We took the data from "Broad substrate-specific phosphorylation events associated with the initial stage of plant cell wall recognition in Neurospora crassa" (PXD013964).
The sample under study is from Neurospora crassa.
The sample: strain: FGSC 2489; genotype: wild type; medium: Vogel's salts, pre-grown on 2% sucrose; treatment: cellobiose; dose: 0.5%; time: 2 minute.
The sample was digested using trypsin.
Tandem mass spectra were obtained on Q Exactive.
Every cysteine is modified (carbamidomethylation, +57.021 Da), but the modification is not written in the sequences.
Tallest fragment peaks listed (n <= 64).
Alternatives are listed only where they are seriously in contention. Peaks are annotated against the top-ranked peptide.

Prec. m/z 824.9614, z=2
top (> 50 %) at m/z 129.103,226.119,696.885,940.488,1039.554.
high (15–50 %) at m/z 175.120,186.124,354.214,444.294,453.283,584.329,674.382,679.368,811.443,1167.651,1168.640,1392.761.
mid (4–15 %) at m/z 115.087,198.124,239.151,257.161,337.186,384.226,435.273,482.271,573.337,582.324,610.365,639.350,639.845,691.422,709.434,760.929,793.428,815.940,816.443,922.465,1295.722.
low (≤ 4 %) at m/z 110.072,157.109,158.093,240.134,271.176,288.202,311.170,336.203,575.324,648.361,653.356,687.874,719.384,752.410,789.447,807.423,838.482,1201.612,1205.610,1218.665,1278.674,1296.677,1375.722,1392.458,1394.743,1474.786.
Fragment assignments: 110.072 is H immonium, 157.109 is y1-H2O+, 158.093 is y1-NH3+, 175.120 is y1+, 186.124 is int. GK, 198.124 is int. PQ-CO, 226.119 is int. PQ, 239.151 is b3-H2O+, 240.134 is b3-NH3+, 257.161 is b3+, 271.176 is y2-NH3+, 288.202 is y2+, 336.203 is b4-H2O+, 337.186 is b4-NH3+, 354.214 is b4+, 444.294 is y4+, 453.283 is int. PQKV, 482.271 is b5+, 573.337 is y5+, 575.324 is y10-H2O++, 582.324 is int. PQKVE, 584.329 is y10++, 610.365 is b6+, 639.350 is y11-H2O++, 639.845 is y11-NH3++, 648.361 is y11++, 674.382 is y6+, 687.874 is y12-H2O++, 691.422 is b7-H2O+, 696.885 is y12++, 709.434 is b7+, 719.384 is int. PQKVEH, 752.410 is y13-NH3++, 760.929 is y13++, 789.447 is y14++, 793.428 is y7-H2O+, 811.443 is y7+, 815.940 is prec-H2O++, 816.443 is prec-NH3++, 838.482 is b8+, 922.465 is y8-H2O+, 940.488 is y8+, 1039.554 is y9+, 1167.651 is y10+, 1205.610 is b11+, 1278.674 is y11-NH3+, 1295.722 is y11+, 1375.722 is y12-NH3+, 1392.761 is y12+, 1474.786 is b14+
Ranked matches:
  AGKPQKVEHTEGVLR [99%]
Chemical formula: C71H121N23O22 | Calculated monoisotopic mass: 1647.9057 Da | Explained intensity: 81% | Bond coverage: 13 of 14 | Observed mass: 1647.908 Da | Order not shown by the fragments: G12-V13